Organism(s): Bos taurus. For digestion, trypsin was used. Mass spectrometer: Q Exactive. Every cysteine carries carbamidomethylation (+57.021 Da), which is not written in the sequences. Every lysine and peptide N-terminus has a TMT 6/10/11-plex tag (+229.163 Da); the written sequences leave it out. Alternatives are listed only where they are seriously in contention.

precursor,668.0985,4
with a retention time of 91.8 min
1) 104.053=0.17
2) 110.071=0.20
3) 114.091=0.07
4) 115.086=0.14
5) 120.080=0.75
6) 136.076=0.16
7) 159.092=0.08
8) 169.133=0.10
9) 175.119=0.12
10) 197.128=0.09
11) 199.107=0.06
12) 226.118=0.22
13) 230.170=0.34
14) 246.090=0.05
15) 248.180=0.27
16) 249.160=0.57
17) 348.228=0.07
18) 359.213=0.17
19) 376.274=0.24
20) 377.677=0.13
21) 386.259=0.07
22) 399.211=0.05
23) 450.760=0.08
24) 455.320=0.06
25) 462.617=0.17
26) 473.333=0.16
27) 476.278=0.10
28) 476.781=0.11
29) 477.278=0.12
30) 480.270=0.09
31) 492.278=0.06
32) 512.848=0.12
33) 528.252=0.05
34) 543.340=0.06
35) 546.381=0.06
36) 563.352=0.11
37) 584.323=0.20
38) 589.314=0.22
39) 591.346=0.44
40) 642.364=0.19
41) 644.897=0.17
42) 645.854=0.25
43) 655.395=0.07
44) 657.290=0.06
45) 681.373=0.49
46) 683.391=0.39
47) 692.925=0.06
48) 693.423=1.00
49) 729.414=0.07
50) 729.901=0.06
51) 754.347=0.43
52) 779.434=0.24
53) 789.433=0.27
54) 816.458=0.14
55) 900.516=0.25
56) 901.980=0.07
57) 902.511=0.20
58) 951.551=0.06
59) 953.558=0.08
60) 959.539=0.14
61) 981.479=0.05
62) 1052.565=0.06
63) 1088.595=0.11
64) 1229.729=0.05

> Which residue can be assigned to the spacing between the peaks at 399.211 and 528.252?
For a gap of 129.041, the match is glutamate (E), with residue mass 129.043.

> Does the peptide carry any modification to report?
Modifications to report: none.

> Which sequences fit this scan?
1. DDRFPVAFLAPVMNLPEEHSR: secure, 99%

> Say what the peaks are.
y1 (175.119); y3 (399.211); y4 (528.252); y5 (657.290); y6 (754.347); y6^2 (377.677); y8 (981.479); b8^2 (589.314); b9^2 (645.854); b10^2 (681.373); b11^2 (729.901); b12^2 (779.434); b14^2 (901.980); imm. M (104.053); imm. H (110.071); imm. F (120.080); cleaved tag (230.170)

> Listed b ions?
b8, b9, b10, b11, b12 and b14.

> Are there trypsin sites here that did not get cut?
Yes; the enzyme missed 1, after R3.

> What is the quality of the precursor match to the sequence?
The mass error is +0.5 ppm, as the calculated m/z is 668.0981.